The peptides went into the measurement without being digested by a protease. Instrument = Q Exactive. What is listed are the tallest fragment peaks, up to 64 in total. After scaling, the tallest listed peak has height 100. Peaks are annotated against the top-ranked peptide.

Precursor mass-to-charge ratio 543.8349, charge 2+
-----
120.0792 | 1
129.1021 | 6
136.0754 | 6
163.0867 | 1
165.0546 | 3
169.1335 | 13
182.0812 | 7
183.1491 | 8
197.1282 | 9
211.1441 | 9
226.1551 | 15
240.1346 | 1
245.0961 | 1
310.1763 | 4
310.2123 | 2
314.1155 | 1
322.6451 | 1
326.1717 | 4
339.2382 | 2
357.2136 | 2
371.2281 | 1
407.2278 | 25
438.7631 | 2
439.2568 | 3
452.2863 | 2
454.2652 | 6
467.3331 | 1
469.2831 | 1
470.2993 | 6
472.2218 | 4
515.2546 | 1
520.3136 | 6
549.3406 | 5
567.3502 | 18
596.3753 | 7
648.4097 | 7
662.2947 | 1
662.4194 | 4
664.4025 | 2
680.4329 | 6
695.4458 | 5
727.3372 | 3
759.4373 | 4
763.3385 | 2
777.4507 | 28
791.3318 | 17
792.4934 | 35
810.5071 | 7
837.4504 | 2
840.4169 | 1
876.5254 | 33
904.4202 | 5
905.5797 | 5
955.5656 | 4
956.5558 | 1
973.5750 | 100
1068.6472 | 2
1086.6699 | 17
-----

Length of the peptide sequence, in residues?
The peptide has 9 residues.

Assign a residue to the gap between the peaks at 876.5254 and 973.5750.
The two peaks differ by 97.0496; this matches proline (P), residue mass 97.0528.

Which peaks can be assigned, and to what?
136.08  immonium Y
169.13  internal-PV-CO
182.08  y1
183.15  a2
197.13  internal-PV
211.14  b2
226.16  internal-PK
310.18  y2
310.21  b3
326.17  internal-PVE
339.24  internal-KLP
357.21  internal-VEK
371.23  internal-EKL
407.23  y3
438.76  y7(2+)
439.26  b4
454.27  internal-PVEK
467.33  internal-KLPK
470.30  internal-VEKL
520.31  y4
549.34  b5-H2O
567.35  b5
648.41  y5
662.42  b6-H2O
664.40  internal-PVEKLP
680.43  b6
759.44  y6-H2O
777.45  y6
876.53  y7
905.58  b8
955.57  y8-H2O
973.58  y8

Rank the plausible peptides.
LPVEKLPKY
Reliability: very high, 99%

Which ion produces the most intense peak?
m/z 973.5750 is due to y8, that is, the last 8 residues (PVEKLPKY), charge 1+.

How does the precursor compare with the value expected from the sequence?
m/z (calc) = 543.8315; error = +6.2 ppm.